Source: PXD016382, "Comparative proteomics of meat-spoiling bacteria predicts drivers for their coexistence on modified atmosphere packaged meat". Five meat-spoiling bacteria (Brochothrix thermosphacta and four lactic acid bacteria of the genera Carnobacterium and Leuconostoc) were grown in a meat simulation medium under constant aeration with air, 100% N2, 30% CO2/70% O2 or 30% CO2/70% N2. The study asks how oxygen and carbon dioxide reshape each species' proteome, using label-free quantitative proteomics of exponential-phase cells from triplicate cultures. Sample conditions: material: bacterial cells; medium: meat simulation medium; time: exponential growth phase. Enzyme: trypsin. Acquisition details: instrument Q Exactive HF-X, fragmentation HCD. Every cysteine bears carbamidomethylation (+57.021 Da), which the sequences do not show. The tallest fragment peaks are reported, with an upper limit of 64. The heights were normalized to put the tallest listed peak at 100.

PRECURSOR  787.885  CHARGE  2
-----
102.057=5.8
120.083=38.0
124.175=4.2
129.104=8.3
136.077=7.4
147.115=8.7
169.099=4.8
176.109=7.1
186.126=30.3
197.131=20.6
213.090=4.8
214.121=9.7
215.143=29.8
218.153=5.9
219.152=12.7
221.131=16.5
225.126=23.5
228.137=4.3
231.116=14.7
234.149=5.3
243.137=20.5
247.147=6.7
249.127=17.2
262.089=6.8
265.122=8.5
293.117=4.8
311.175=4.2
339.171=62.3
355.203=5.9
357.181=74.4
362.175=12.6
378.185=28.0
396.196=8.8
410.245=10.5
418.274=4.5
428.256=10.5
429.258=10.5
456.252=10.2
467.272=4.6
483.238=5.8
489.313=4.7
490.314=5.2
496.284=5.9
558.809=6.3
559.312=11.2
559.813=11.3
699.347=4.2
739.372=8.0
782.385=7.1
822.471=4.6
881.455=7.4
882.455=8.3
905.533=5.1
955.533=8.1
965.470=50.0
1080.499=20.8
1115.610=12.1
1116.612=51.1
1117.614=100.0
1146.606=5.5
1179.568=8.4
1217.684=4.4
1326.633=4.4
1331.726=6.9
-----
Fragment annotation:
* 147.115 = y1
* 234.149 = y2
* 496.284 = y4
* 739.372 = y7
* 965.470 = y9
* 483.238 = y9^2
* 1080.499 = y10
* 1179.568 = y11
* 1326.633 = y12
* 249.127 = b2
* 396.196 = b3
* 129.104 = y1-H2O
* 231.116 = b2-H2O
* 378.185 = b3-H2O
* 221.131 = a2
* 362.175 = internal FVD
* 102.057 = immonium E
* 120.083 = immonium F
* 136.077 = immonium Y
Assignment: FTFVDPEGGEYVSK
Match probability: 0.99
Lower-ranked matches: nothing close
Mods: none; Matched intensity: 29%; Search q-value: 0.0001; Taxon: Carnobacterium maltaromaticum; Precursor neutral mass: 1573.755 Da; Stretches of unproven order: F1-T2, P6-E7, G8-E10, Y11-V12